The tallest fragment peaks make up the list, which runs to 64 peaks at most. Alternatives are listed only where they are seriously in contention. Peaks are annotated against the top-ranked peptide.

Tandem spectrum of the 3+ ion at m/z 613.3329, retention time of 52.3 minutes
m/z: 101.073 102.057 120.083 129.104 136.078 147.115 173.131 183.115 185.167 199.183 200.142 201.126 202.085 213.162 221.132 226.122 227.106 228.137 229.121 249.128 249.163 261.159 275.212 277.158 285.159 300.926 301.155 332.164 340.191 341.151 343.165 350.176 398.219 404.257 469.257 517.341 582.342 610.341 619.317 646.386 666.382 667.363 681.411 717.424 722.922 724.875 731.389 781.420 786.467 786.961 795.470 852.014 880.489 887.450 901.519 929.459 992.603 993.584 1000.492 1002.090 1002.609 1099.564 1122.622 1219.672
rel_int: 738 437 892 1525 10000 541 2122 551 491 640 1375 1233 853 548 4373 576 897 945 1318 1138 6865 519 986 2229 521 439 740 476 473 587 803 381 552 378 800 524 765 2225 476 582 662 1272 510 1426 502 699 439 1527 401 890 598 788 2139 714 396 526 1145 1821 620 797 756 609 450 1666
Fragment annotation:
147.12,y1
275.21,y2
404.26,y3
517.34,y4
646.39,y5
717.42,y6
880.49,y7
993.58,y8
1122.62,y9
1219.67,y10
610.34,y10²⁺
667.36,y11²⁺
724.88,y12²⁺
781.42,y13²⁺
277.16,b2
619.32,b5
129.10,y1-H2O
249.16,a2
201.13,LD-CO internal
227.11,PE internal
229.12,LD internal
340.19,PEL internal
341.15,NPE internal
343.17,LDN internal
102.06,E immonium
136.08,Y immonium
Assignment: YLLDNPELYAEIEKK
Assignment confidence: very high, 99%
Elemental formula: C85H132N18O27
Mass error: +14.1 ppm
Share of listed intensity explained: 58%
Bonds covered: 13 of 14
Neutral mass: 1836.977 Da
Residues whose order the peaks leave open: Y1-L2
Another precursor seems to contribute: TFTVSNVIQQVNKPTLVIAHNK, 4+, precursor 613.61. Ions: b2 249.13, y2 261.16, b3 350.18, y3 398.22, y4 469.26, y5 582.34, y6 681.41, y9 992.60

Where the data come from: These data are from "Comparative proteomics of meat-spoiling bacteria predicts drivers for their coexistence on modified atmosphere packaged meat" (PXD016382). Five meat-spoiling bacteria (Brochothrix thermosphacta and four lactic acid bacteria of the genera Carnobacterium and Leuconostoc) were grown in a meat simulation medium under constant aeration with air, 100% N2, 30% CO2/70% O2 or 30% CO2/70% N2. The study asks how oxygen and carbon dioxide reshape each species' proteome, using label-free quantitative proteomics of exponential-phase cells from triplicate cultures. Sample conditions: material: bacterial cells; medium: meat simulation medium; time: exponential growth phase. Protease: trypsin. How were the spectra acquired? On Q Exactive HF-X, using HCD.